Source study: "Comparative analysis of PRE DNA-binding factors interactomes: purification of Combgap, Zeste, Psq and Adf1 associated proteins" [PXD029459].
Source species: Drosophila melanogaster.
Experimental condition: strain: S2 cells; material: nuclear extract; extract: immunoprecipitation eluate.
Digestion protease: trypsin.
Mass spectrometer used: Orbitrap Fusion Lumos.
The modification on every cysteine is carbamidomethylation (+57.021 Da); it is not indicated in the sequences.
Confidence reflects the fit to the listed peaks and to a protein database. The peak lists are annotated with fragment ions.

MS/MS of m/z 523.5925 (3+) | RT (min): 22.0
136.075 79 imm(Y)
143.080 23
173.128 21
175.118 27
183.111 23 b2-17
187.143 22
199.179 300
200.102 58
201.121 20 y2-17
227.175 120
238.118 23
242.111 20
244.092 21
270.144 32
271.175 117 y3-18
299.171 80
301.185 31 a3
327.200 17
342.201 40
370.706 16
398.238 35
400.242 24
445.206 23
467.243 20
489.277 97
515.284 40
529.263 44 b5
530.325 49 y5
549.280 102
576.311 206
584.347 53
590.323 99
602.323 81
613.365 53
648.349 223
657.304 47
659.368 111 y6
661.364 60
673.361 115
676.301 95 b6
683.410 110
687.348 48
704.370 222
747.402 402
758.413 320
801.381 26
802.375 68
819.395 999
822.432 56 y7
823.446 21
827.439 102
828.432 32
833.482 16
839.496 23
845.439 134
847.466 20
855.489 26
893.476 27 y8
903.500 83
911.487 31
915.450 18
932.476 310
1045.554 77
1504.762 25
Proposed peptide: KAEAEM(ox)AYELQAAK 0.90
Modifications: oxidation on M6 | Theoretical neutral mass: 1567.7552 Da | Mass error: +0.3 ppm | Intensity explained: 11% | Backbone bonds with an ion: 5 of 13 | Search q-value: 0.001 | Protein match: Flotillin-1 (Flo1, O61491) | Precursor neutral mass: 1567.756 Da | Order not shown by the fragments: K1-E5, L10-K14
Probably co-isolated: AAGVVVQM(ox)VR/2 at m/z 523.29, with b2 143.080, y1 175.118, b3 200.102, b4 299.171, b5 398.238, y4 549.280, y5 648.349